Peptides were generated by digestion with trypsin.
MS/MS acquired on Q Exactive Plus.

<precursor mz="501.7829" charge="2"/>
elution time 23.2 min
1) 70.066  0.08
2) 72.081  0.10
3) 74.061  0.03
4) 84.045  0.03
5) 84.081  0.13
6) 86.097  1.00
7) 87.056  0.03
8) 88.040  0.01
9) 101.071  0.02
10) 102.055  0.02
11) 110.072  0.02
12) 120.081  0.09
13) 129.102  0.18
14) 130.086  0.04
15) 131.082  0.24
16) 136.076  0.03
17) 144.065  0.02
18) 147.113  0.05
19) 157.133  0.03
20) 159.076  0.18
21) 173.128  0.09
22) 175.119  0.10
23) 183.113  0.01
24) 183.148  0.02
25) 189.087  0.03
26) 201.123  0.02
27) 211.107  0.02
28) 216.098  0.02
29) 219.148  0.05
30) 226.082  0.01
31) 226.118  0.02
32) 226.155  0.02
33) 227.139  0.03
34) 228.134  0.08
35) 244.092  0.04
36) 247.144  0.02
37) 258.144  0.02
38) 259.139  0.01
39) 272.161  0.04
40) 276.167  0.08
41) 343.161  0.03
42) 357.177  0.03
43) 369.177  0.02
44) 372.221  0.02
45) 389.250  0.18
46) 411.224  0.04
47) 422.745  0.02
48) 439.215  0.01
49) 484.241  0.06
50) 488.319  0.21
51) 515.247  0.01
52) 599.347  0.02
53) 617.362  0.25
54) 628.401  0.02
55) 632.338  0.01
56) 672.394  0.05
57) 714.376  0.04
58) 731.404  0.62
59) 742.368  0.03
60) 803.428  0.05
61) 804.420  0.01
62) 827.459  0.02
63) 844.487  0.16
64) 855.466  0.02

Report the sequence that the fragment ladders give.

With a charge of 2+, the precursor at m/z 501.7829 amounts to 1001.551 Da as a neutral molecule.

y series, read from the C-terminus, beginning at water plus a proton (19.018):
y1 175.119: +156.101 = R
y2 276.167: +101.048 = T
y3 389.250: +113.083 = L/I
y4 488.319: +99.069 = V
y5 617.362: +129.043 = E
y6 731.404: +114.042 = N
y7 844.487: +113.083 = L/I
Mass difference, last y ion to MH+: 158.07 = a gap that fits A + S, or G + T (order open)

b ladder from the N-terminus, baseline proton = 1.007:
b2 159.076: +158.069 = a gap that fits A + S, or G + T (order open)
b3 272.161: +113.085 = L/I
b5 515.247: +243.086 = a gap that fits D + Q, or E + N, or G + W (order open)

That gives <158.069>LNEVLTR; these steps do not settle the rest. Each L may be isoleucine.

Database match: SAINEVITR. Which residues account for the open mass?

The gap of 158.069 is SA, calculated 158.069.
The whole peptide comes to 1001.551 Da, against 1001.551 measured.

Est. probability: 99%
Peak annotations: 72.081 V immonium, 74.061 T immonium, 84.045 E-H2O immonium, 86.097 L/I immonium, 87.056 N immonium, 102.055 E immonium, 131.082 a2, 159.076 b2, 175.119 y1, 216.098 internal NE-CO, 226.082 internal NE-H2O, 228.134 internal IN, 244.092 internal NE, 259.139 y2-NH3, 272.161 b3, 276.167 y2, 343.161 internal NEV, 357.177 internal INE, 369.177 b4-NH3, 372.221 y3-NH3, 389.250 y3, 422.745 y7^2, 488.319 y4, 515.247 b5, 599.347 y5-H2O, 617.362 y5, 714.376 y6-NH3, 731.404 y6, 827.459 y7-NH3, 844.487 y7